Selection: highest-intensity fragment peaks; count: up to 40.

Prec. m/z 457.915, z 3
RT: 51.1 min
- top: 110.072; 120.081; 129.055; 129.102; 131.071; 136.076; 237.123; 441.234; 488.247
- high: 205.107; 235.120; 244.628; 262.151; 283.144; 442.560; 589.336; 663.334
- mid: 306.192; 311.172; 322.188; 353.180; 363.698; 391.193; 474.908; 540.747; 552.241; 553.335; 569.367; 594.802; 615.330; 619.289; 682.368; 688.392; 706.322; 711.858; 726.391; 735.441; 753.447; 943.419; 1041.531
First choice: VKLDIPSMPESR
Assignment confidence: secure
Modifications: none
Formula: C59H102N16O19S
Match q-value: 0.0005
Organism: Plasmodium falciparum
Observed mass: 1370.723 Da
Order not fixed by the main ion series: V1-I5, S11-R12
Peaks accounted for:
  488.247 y4
  262.151 y2
  244.628 y4^2+
  391.193 y3
  569.367 b5
  706.322 y6
  753.447 b7
  735.441 b7-H2O
  619.289 y5

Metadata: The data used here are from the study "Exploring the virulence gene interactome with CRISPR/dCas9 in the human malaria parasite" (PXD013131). The analysed material came from Plasmodium falciparum 3D7. Conditions of this sample: strain: 3D7. Protease used: trypsin. For these measurements the instrument was Q Exactive HF-X and fragmentation was done by HCD.